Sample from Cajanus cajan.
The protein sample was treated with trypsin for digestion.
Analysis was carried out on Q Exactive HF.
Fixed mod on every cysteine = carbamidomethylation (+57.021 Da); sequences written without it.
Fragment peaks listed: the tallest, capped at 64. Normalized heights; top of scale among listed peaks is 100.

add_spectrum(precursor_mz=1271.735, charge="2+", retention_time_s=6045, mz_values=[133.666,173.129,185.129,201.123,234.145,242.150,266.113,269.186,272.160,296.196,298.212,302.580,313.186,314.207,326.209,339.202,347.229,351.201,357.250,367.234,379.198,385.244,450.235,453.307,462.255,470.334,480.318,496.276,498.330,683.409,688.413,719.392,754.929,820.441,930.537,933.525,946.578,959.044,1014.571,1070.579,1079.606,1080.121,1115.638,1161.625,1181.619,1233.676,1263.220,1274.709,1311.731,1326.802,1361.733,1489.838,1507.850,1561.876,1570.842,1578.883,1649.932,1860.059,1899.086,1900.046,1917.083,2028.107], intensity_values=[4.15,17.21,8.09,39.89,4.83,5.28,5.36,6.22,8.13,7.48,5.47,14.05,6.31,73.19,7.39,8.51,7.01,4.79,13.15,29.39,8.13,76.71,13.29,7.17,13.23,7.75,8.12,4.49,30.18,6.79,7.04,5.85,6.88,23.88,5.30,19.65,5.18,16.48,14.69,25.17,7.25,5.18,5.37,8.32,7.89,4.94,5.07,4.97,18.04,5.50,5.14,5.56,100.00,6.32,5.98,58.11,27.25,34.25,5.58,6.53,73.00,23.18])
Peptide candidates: {"SLLALQGPLAAPVLQHLTKEDLSK": "99%"}
Molecular formula: C115H196N30O34 | Monoisotopic mass: 2541.4530 Da | Share of listed intensity explained: 86% | Cleavages seen: 17 of 23 | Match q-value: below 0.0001 | Protein match: Aminomethyltransferase (KK1_004552, A0A151STU4) | Location: 181-204 | Precursor neutral mass: 2541.455 Da | Residues the ladder does not order: S1-L2, P8-L9, P12-V13, L14-Q15, K19-E20, S23-K24
Peak assignments:
173.129	a2
185.129	int(LA)
201.123	b2
234.145	y2
242.150	int(LQ)
296.196	b3-18
298.212	int(LLA)
313.186	int(ALQ)
314.207	b3
339.202	int(GPLA)
347.229	y3
357.250	a4
367.234	b4-18
385.244	b4
462.255	y4
470.334	a5
480.318	b5-18
498.330	b5
683.409	b7
688.413	int(PVLQHL)
719.392	y6
820.441	y7
930.537	y17^2
933.525	y8
946.578	b10-18
959.044	y18^2
1070.579	y9
1079.606	y20^2
1115.638	b12-17
1181.619	y10-17
1263.220	prec-17^2
1311.731	y11
1326.802	b14-18
1489.838	y13-18
1507.850	y13
1578.883	y14
1649.932	y15
1860.059	y17
1899.086	y18-18
1900.046	y18-17
1917.083	y18
2028.107	y19-17